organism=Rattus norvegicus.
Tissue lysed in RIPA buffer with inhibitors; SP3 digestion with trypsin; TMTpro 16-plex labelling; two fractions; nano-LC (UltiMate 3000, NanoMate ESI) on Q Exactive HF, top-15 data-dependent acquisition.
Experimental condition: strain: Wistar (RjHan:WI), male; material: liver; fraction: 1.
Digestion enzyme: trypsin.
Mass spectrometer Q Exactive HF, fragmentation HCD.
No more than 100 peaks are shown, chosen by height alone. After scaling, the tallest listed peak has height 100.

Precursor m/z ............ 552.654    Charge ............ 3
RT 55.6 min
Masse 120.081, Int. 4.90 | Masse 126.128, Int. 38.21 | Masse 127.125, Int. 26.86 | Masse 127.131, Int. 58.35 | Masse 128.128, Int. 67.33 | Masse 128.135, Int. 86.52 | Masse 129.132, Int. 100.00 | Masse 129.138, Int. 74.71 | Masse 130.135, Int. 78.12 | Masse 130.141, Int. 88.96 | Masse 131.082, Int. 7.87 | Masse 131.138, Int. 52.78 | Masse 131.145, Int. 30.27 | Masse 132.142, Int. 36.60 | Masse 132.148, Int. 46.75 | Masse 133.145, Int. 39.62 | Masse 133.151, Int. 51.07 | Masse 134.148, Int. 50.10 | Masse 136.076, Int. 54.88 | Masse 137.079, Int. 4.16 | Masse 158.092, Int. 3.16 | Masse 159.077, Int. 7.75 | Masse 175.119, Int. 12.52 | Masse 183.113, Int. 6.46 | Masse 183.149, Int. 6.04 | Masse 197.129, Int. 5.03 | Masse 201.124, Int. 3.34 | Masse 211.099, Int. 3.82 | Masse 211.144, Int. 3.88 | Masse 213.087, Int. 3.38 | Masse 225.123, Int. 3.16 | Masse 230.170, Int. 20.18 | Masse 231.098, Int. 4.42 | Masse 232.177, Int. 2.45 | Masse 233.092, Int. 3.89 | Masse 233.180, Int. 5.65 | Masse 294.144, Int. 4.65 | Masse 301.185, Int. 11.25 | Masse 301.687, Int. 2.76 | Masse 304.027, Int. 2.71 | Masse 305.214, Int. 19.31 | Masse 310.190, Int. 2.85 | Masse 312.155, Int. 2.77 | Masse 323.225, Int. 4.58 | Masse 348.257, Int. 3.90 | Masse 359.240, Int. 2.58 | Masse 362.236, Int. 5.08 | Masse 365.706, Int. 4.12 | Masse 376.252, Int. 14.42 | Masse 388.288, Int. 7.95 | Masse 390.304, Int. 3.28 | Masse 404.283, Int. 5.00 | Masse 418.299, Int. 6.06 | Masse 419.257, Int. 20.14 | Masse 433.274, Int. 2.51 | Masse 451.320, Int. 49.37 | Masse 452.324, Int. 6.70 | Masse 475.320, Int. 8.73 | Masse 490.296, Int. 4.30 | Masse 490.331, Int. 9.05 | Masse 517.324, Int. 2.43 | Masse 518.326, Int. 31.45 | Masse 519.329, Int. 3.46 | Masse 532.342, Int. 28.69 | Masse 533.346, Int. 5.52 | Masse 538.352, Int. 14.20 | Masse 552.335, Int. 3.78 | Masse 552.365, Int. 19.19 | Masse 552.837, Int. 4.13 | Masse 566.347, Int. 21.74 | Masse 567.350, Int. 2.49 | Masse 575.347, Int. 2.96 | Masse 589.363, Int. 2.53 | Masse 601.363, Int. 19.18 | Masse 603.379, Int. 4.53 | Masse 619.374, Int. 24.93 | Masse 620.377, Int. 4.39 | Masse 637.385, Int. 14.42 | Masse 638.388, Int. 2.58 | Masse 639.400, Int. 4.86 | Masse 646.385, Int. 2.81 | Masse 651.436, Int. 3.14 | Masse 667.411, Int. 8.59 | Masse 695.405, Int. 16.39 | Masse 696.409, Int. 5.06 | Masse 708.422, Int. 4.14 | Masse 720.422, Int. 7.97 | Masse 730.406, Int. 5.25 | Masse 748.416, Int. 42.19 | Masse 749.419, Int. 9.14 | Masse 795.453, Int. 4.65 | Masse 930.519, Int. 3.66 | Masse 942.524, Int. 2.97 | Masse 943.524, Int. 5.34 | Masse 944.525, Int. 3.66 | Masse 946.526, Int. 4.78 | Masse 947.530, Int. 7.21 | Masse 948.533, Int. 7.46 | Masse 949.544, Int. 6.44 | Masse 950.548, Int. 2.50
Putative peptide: (+304.21)-GGVTEISAADK(+304.21)
Confidence: 99%
Could also be: nothing close
PTMs: a TMTpro tag on the N-terminus and a TMTpro tag on K11 | Molecular formula: C59[13C]14H124N14[15N]4O24 | Matched intensity: 75% | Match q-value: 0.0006 | Stretches of unproven order: none
Fragment assignments:
451.32,y1
566.35,y2
637.39,y3
708.42,y4
795.45,y5
362.24,b1
419.26,b2
518.33,b3
619.37,b4
748.42,b5
948.53,b7
310.19,y3-H2O^2
601.36,b4-H2O
730.41,b5-H2O
930.52,b7-H2O
490.33,a3
720.42,a5
305.21,tag ion
126.13,reporter
127.13,reporter
127.13,reporter
128.13,reporter
128.14,reporter
129.13,reporter
129.14,reporter
130.14,reporter
130.14,reporter
131.14,reporter
131.15,reporter
132.14,reporter
132.15,reporter
133.15,reporter
133.15,reporter
134.15,reporter
452.32,y1 iso1
519.33,b3 iso1
567.35,y2 iso1
620.38,b4 iso1
638.39,y3 iso1
749.42,b5 iso1
949.54,b7 iso1
950.55,b7 iso2